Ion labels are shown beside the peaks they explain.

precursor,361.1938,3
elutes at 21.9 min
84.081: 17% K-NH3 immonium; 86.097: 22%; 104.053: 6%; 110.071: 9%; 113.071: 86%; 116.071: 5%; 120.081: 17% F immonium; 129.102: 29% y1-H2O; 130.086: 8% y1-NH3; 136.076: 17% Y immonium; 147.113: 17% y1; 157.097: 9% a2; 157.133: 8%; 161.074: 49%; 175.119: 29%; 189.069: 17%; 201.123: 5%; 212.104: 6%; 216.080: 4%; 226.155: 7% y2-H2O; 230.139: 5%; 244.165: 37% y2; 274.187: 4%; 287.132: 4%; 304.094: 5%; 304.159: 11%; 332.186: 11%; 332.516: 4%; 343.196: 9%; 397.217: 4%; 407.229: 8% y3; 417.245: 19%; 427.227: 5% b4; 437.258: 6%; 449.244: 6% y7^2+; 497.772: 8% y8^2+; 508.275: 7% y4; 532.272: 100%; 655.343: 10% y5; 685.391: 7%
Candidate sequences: {"SPNKFTYPK": "very strong"}
Modified residues: none
Molecular formula: C51H76N12O14
Theoretical neutral mass: 1080.5604 Da
Error: -0.8 ppm
Bond coverage: 7 of 8
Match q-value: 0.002
Neutral mass: 1080.560 Da
Specificity: one end was not made by the enzyme
Residues whose order the peaks leave open: N3-K4

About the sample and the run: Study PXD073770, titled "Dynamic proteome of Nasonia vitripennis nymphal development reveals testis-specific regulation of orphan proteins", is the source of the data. The biological material was derived from Nasonia vitripennis. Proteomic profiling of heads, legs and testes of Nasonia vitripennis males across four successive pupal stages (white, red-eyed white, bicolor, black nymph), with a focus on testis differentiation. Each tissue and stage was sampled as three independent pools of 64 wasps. The sample was digested using trypsin. Instrument of acquisition: Q Exactive HF.